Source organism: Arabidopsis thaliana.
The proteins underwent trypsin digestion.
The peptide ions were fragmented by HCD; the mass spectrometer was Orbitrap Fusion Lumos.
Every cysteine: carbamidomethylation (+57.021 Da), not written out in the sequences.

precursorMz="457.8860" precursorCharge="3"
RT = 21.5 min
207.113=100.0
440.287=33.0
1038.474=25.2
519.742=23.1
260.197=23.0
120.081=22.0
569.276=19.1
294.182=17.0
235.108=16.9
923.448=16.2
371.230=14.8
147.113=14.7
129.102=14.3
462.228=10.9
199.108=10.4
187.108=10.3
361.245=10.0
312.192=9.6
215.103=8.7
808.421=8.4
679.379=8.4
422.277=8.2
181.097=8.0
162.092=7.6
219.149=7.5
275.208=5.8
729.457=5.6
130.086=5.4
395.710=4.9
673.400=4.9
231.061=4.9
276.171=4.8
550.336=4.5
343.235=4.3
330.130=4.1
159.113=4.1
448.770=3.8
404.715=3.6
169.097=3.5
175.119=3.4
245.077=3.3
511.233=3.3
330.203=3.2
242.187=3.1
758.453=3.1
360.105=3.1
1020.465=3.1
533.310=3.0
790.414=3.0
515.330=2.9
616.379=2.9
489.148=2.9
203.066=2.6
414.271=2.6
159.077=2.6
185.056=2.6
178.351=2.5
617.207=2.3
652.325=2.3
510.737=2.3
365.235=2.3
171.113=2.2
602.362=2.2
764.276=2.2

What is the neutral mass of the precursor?
Multiplying (m/z − 1.00728) by 3 gives a neutral mass of 1370.636 Da.

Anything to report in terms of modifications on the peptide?
No, none.

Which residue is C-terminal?
Lysine, i.e. K.

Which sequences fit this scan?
{"SFVDDEEQFKK": "99%"}

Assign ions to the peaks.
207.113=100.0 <a2+>
440.287=33.0 <?>
1038.474=25.2 <y8+>
519.742=23.1 <y8++>
260.197=23.0 <?>
120.081=22.0 <immonium F>
569.276=19.1 <y9++>
294.182=17.0 <?>
235.108=16.9 <b2+>
923.448=16.2 <y7+>
371.230=14.8 <?>
147.113=14.7 <y1+>
129.102=14.3 <y1-H2O+>
462.228=10.9 <y7++>
199.108=10.4 <?>
187.108=10.3 <internal VD-CO>
361.245=10.0 <?>
312.192=9.6 <?>
215.103=8.7 <internal VD>
808.421=8.4 <y6+>
679.379=8.4 <y5+>
422.277=8.2 <y3+>
181.097=8.0 <?>
162.092=7.6 <?>
219.149=7.5 <?>
275.208=5.8 <y2+>
729.457=5.6 <?>
130.086=5.4 <y1-NH3+>
395.710=4.9 <y6-H2O++>
673.400=4.9 <?>
231.061=4.9 <internal DD>
276.171=4.8 <internal FK>
550.336=4.5 <y4+>
343.235=4.3 <?>
330.130=4.1 <internal VDD>
159.113=4.1 <?>
448.770=3.8 <?>
404.715=3.6 <y6++>
169.097=3.5 <?>
175.119=3.4 <?>
245.077=3.3 <internal DE>
511.233=3.3 <y8-NH3++>
330.203=3.2 <?>
242.187=3.1 <?>
758.453=3.1 <?>
360.105=3.1 <internal DDE>
1020.465=3.1 <y8-H2O+>
533.310=3.0 <y4-NH3+>
790.414=3.0 <y6-H2O+>
515.330=2.9 <?>
616.379=2.9 <?>
489.148=2.9 <internal DDEE>
203.066=2.6 <internal DD-CO>
414.271=2.6 <?>
159.077=2.6 <?>
185.056=2.6 <?>
178.351=2.5 <?>
617.207=2.3 <?>
652.325=2.3 <?>
510.737=2.3 <y8-H2O++>
365.235=2.3 <?>
171.113=2.2 <?>
602.362=2.2 <?>
764.276=2.2 <?>

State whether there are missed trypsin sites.
The peptide has 1, after K10.

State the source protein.
(thale cress) hypothetical protein (At2g44310, A0A178VQV6), residues 13 to 23.

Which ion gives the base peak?
m/z 207.113 is identified as a2+, representing the first 2 residues (SF), charge 1+, minus CO.

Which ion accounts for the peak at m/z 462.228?
What appears at m/z 462.228 is y7++, namely the last 7 residues (DEEQFKK), charge 2+.